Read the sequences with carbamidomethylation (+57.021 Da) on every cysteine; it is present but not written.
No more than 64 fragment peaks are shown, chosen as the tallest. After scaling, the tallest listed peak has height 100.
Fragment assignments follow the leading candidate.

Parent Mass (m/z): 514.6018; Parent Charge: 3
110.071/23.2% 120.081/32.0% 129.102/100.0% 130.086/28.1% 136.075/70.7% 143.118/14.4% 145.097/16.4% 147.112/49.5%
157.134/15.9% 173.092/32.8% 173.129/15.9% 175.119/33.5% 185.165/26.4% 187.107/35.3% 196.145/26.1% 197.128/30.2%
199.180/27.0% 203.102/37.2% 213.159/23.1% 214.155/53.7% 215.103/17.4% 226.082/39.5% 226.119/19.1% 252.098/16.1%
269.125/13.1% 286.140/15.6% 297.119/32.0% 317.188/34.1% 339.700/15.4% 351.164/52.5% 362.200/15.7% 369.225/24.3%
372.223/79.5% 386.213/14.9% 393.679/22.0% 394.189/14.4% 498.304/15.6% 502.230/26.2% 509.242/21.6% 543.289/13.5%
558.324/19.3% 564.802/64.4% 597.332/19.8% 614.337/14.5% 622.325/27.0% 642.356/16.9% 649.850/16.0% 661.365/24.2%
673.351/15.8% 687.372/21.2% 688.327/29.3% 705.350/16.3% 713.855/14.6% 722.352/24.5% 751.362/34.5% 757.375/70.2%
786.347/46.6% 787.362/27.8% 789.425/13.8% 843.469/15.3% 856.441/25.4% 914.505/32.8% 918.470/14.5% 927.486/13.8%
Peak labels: 129.102 = y(1)-H2O | 372.223 = y(3) | 564.802 = y(10)^2 | 147.112 = y(1) | 226.082 = b(2)-H2O | 914.505 = y(8) | 297.119 = b(3)-H2O | 130.086 = y(1)-NH3 | 649.850 = y(12)^2 | 286.140 = int(AVD) | 843.469 = y(7) | 614.337 = y(11)^2
Interpretation: ENAVDVASLRDPQK
Certainty: 0.99
Modified residues: none; Chemical formula: C64H108N20O24; Monoisotopic mass: 1540.7845 Da; Error: -0.6 ppm; Bond coverage: 7 of 13; From protein: Cytochrome b-c1 complex subunit Rieske, mitochondrial (100114128, A0A7M6UG90); Protein positions: 189-202; Organism: Nasonia vitripennis; Stretches of unproven order: E1-N2, D5-V6, S8-D11, P12-Q13

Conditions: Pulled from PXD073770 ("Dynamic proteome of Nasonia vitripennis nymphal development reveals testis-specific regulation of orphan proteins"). Material from Nasonia vitripennis was analysed. Peptides were produced with trypsin as the protease. Which instrument? Q Exactive HF.